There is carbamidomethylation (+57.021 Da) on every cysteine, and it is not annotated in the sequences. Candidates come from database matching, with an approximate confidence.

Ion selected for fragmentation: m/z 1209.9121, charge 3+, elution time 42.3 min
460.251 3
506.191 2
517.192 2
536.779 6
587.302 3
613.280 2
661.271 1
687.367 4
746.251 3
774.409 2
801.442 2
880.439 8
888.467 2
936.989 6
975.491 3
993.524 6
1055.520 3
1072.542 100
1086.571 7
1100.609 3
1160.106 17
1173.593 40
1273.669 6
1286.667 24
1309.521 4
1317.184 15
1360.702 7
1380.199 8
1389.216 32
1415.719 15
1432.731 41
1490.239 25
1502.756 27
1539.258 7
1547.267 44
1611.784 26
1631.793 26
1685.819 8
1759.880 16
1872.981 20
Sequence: EEFENDSGSSQVFWLLKESELTPSNSNILDGR [almost certain]
Mass error: +3.6 ppm
Share of listed intensity explained: 95%
Bonds covered: 23 of 31
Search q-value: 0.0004
Residues whose order the peaks leave open: E1-F3, Q11-V12, S26-I28, L29-R32
Annotation: 460.251 y4, 774.409 y7, 888.467 y8, 975.491 y9, 1072.542 y10, 536.779 y10++, 1173.593 y11, 587.302 y11++, 1286.667 y12, 1415.719 y13, 1502.756 y14, 1631.793 y15, 1759.880 y16, 880.439 y16++, 1872.981 y17, 936.989 y17++, 993.524 y18++, 1086.571 y19++, 1160.106 y20++, 1273.669 y22++, 1317.184 y23++, 1360.702 y24++, 1389.216 y25++, 1432.731 y26++, 1490.239 y27++, 1547.267 y28++, 1611.784 y29++, 1309.521 b12, 1055.520 y10-NH3, 1380.199 y25-H2O++, 517.192 b4-H2O, 746.251 b6-H2O, 506.191 FEND internal

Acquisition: Organism(s): Arabidopsis thaliana. The sample: strain: Col-0; time: 2.5 weeks growth; medium: soil, 16 hour photoperiod. Digestion was done with trypsin. The instrument was Q Exactive.